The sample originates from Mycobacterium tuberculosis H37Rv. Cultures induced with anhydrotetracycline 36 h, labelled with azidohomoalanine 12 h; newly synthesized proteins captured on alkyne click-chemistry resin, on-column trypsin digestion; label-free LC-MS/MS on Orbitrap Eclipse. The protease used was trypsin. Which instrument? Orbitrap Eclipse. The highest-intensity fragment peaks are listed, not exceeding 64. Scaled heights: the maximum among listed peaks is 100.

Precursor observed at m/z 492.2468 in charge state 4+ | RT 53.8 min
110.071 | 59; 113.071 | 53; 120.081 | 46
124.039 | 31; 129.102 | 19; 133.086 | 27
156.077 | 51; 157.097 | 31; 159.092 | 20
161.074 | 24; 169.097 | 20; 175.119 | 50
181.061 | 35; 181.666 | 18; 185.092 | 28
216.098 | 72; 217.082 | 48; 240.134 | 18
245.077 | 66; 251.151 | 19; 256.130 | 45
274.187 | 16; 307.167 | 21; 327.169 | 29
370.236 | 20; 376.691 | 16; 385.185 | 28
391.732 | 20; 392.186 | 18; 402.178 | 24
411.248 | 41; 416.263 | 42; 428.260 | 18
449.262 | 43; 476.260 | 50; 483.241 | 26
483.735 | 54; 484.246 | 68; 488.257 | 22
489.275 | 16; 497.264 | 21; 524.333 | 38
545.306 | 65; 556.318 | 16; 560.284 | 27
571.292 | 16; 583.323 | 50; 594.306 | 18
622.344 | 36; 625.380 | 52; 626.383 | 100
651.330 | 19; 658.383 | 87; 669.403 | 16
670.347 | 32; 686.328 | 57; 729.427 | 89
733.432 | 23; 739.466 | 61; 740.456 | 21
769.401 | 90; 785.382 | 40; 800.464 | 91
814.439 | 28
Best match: GM[+15.9949]VDTSRPEPPIGHAMVR
Match confidence: 0.90
Precursor mass error: +1.0 ppm; Explained intensity: 12%; Bonds covered: 6 of 17; Protein: 3-methyl-2-oxobutanoate dehydrogenase subunit beta (bkdB, P9WIS1)
Fragment ions:
immonium H 110.071
y_1 175.119
b_3-CH4SO 240.134
y_2 274.187
y_5 2+ 307.167
y_6-NH3 2+ 327.169
y_4 476.260
y_9 2+ 489.275
y_6 670.347